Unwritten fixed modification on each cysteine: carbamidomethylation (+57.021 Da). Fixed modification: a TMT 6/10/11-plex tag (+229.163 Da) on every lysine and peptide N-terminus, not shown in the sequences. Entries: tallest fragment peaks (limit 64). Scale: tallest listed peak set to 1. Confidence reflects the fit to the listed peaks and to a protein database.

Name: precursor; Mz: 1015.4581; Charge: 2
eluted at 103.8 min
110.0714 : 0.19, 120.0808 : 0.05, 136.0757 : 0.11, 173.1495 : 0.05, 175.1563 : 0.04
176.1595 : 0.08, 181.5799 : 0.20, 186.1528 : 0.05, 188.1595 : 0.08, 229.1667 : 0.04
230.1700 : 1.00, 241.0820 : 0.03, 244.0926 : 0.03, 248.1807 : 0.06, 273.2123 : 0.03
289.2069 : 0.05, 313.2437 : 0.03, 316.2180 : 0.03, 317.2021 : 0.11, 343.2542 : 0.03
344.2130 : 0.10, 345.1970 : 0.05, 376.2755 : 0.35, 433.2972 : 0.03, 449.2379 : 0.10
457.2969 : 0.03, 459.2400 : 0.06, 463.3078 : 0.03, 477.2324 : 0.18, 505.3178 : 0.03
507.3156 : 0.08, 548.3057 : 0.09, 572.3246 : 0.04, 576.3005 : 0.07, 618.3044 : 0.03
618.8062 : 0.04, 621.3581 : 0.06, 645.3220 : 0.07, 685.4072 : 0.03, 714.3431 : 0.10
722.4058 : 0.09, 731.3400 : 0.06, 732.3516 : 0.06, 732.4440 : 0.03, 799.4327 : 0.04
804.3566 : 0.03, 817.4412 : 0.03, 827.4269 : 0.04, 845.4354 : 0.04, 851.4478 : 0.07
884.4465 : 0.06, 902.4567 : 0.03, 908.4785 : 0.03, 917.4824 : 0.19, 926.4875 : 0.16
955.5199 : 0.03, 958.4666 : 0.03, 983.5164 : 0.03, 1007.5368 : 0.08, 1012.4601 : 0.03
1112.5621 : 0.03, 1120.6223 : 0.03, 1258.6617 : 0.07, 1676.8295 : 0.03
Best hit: SCVS[Phospho]S[Phospho]LGVETNMK
Match probability: 99%
Modified residues: phosphorylation on S4 and phosphorylation on S5
Elemental formula: C72[13C]8H140N18[15N]2O32P2S2
Monoisotopic mass: 2028.9068 Da
Error: -2.6 ppm
Bond coverage: 10 of 12
From protein: Polyadenylate-binding protein-interacting protein 1, putative (PF3D7_1107300, Q8IIS9)
Protein's organism: Plasmodium falciparum
Ion assignments:
110.0714 : 0.19 [?], 120.0808 : 0.05 [?], 136.0757 : 0.11 [?], 173.1495 : 0.05 [?], 175.1563 : 0.04 [?]
176.1595 : 0.08 [?], 181.5799 : 0.20 [?], 186.1528 : 0.05 [?], 188.1595 : 0.08 [?], 229.1667 : 0.04 [?]
230.1700 : 1.00 [intact tag], 241.0820 : 0.03 [?], 244.0926 : 0.03 [?], 248.1807 : 0.06 [?], 273.2123 : 0.03 [?]
289.2069 : 0.05 [a(1)], 313.2437 : 0.03 [?], 316.2180 : 0.03 [?], 317.2021 : 0.11 [b(1)], 343.2542 : 0.03 [?]
344.2130 : 0.10 [?], 345.1970 : 0.05 [?], 376.2755 : 0.35 [y(1)], 433.2972 : 0.03 [?], 449.2379 : 0.10 [a(2)]
457.2969 : 0.03 [?], 459.2400 : 0.06 [?], 463.3078 : 0.03 [?], 477.2324 : 0.18 [b(2)], 505.3178 : 0.03 [?]
507.3156 : 0.08 [y(2)], 548.3057 : 0.09 [a(3)], 572.3246 : 0.04 [?], 576.3005 : 0.07 [b(3)], 618.3044 : 0.03 [?]
618.8062 : 0.04 [?], 621.3581 : 0.06 [y(3)], 645.3220 : 0.07 [b(4)-H3PO4], 685.4072 : 0.03 [?], 714.3431 : 0.10 [?]
722.4058 : 0.09 [y(4)], 731.3400 : 0.06 [?], 732.3516 : 0.06 [?], 732.4440 : 0.03 [?], 799.4327 : 0.04 [?]
804.3566 : 0.03 [?], 817.4412 : 0.03 [?], 827.4269 : 0.04 [?], 845.4354 : 0.04 [?], 851.4478 : 0.07 [y(5)]
884.4465 : 0.06 [?], 902.4567 : 0.03 [?], 908.4785 : 0.03 [?], 917.4824 : 0.19 [?], 926.4875 : 0.16 [?]
955.5199 : 0.03 [?], 958.4666 : 0.03 [?], 983.5164 : 0.03 [?], 1007.5368 : 0.08 [y(7)], 1012.4601 : 0.03 [?]
1112.5621 : 0.03 [?], 1120.6223 : 0.03 [y(8)], 1258.6617 : 0.07 [?], 1676.8295 : 0.03 [?]

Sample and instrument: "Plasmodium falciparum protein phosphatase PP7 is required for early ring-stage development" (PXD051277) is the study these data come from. Origin (species): Plasmodium falciparum 3D7. Sample conditions: strain: 3D7 DiCre PP7-HA:loxP; material: schizonts (saponin-lysed parasite pellet); medium: RPMI 1640 with Albumax II in human erythrocytes; extract: SMOAC phosphopeptide enrichment, basic reversed-phase fractionation; tmt channels: vehicle (DMSO) vs rapamycin-induced PP7 disruption, 5 each; fraction: fraction 4. The digest was prepared with trypsin. Spectra were recorded on Orbitrap Eclipse using HCD fragmentation.